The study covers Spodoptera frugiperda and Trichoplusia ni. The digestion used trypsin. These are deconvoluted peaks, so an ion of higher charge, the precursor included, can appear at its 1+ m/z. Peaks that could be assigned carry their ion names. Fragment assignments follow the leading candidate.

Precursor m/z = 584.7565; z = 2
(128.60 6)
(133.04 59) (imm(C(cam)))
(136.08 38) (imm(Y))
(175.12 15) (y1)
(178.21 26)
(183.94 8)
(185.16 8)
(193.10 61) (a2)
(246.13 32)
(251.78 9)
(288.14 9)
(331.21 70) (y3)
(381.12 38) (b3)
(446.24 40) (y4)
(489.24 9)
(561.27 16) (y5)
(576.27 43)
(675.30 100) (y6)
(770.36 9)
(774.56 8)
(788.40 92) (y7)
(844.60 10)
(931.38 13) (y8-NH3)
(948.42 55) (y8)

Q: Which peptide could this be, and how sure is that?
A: GYC[Carbamidomethyl]LNDN[Deamidated]GVR
Confidence in the match: 0.99